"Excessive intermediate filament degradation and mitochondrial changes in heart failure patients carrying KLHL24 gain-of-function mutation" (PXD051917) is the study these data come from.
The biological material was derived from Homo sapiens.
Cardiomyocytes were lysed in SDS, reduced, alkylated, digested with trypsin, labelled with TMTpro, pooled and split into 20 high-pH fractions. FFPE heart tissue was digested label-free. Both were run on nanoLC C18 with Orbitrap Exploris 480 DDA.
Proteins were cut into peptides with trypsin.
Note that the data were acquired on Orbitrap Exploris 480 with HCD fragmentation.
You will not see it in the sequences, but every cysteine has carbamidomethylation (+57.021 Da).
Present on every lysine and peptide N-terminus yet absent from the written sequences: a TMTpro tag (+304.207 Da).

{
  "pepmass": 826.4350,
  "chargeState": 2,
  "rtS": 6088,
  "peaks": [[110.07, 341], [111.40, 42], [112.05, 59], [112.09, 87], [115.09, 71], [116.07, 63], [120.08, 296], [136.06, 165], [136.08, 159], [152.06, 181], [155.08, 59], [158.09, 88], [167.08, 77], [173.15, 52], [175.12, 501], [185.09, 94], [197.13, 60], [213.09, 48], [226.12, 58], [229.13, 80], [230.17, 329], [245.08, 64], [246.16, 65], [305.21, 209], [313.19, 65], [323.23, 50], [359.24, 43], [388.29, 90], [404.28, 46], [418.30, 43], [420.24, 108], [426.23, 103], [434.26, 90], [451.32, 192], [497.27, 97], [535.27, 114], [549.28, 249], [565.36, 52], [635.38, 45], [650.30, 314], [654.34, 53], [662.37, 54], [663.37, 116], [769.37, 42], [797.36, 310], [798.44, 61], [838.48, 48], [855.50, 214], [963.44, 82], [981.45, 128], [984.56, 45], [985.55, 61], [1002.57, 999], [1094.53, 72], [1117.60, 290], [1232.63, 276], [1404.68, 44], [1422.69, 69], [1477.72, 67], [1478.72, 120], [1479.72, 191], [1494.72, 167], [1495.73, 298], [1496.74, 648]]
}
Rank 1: DDDFPSLQAIAR 0.99
Modified residues: only the fixed ones | Explained intensity: 52% | Cleavages seen: 9 of 11 | Protein's organism: Homo sapiens | Measured neutral mass: 1650.855 Da
Assigned peaks: 175.12 y1+ +R, 246.16 y2+ +A, 359.24 y3+ +I, 855.50 y8+, 1002.57 y9+ +F, 1117.60 y10+ +D, 1232.63 y11+ +D, 420.24 b1+ +D, 535.27 b2+ +D, 650.30 b3+ +D, 797.36 b4+ +F, 981.45 b6+ +PS, 1094.53 b7+ +L, 158.09 y1-NH3+, 229.13 y2-NH3+, 838.48 y8-NH3+, 984.56 y9-H2O+, 985.55 y9-NH3+, 963.44 b6-H2O+, 769.37 a4+, 167.08 internal-PS-H2O, 185.09 internal-PS, 313.19 internal-LQA, 426.23 internal-PSLQ, 497.27 internal-PSLQA, 112.09 imm. R-NH3, 120.08 imm. F, 305.21 whole tag